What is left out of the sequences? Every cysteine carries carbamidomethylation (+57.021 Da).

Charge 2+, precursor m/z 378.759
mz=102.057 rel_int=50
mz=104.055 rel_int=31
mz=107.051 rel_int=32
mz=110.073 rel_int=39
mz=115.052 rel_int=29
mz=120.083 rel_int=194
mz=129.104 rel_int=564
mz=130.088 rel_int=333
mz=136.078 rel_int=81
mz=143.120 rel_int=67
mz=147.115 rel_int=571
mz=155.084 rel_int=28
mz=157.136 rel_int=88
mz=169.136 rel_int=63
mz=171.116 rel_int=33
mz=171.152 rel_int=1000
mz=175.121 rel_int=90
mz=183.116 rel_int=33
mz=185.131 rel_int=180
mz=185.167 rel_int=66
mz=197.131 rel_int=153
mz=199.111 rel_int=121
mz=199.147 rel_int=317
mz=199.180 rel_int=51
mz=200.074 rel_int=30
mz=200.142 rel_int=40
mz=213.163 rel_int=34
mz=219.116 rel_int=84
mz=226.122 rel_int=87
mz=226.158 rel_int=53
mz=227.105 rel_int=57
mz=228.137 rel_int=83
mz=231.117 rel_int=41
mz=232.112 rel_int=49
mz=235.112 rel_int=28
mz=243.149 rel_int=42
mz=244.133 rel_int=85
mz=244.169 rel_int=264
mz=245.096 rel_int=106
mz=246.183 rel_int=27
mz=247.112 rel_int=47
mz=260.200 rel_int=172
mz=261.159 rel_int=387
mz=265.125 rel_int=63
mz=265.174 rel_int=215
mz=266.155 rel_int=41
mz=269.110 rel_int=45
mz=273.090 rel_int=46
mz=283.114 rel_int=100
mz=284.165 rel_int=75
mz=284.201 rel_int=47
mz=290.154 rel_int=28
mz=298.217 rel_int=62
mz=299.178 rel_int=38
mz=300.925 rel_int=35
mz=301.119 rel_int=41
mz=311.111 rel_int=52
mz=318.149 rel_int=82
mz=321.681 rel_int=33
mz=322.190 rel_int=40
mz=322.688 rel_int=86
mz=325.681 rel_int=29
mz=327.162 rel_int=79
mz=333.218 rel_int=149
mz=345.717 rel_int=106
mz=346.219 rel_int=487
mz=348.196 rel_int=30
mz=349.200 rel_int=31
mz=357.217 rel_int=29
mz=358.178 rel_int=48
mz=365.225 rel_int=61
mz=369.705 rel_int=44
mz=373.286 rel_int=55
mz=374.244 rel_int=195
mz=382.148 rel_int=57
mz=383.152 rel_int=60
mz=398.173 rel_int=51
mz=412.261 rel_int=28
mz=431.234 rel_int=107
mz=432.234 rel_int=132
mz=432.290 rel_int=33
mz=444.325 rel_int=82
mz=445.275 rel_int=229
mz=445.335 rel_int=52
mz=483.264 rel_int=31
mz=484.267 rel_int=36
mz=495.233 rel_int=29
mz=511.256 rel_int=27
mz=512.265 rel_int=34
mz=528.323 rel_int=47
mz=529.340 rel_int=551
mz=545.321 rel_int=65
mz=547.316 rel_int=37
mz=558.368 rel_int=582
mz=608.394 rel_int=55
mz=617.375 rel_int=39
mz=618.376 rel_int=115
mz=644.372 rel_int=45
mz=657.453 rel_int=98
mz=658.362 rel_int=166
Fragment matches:
  147.12 y1
  261.16 y2
  374.24 y3
  558.37 y5
  199.15 b2
  129.10 y1-H2O
  130.09 y1-NH3
  243.15 y2-H2O
  244.13 y2-NH3
  357.22 y3-NH3
  171.15 a2
  284.20 internal-VIA
  298.22 internal-IAI
  412.26 internal-IAIN
Proposed peptide: VVIAINK, probability 75%; else VVLAINK, probability 15%
Mass alone cannot separate the I and L versions.
Precursor neutral mass: 755.503 Da

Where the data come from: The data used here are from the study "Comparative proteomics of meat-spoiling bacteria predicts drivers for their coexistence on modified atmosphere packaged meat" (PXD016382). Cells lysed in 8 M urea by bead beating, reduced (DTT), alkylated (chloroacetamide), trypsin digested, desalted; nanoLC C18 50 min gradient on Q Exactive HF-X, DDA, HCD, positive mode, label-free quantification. Conditions of this sample: material: bacterial cells; medium: meat simulation medium; time: exponential growth phase. The proteins were cleaved with trypsin. Measured on Q Exactive HF-X (HCD).